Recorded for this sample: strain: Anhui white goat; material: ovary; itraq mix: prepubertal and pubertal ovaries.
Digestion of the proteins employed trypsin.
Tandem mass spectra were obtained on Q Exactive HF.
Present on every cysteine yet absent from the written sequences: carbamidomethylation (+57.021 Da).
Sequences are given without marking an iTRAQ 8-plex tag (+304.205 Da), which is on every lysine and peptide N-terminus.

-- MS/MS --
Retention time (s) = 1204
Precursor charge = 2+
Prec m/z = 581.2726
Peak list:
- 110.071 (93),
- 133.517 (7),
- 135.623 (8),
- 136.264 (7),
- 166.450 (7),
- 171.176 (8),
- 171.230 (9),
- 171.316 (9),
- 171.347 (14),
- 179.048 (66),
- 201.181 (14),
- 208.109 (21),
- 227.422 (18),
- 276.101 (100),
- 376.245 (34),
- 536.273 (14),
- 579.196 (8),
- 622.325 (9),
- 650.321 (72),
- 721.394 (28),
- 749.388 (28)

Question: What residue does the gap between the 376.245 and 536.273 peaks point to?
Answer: Difference 160.028, in line with cysteine (C) with carbamidomethylation (residue mass 160.031).

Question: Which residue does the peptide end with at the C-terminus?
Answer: The residue is cysteine (C).

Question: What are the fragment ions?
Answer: 179.048 -> y1, 276.101 -> y2, 376.245 -> b1, 536.273 -> b2, 650.321 -> b3, 749.388 -> b4, 622.325 -> a3, 721.394 -> a4, 110.071 -> imm H

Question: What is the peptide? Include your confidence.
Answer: ACNVHPC 0.99

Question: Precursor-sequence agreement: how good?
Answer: The deviation from the calculated m/z of 581.2760 is -5.8 ppm.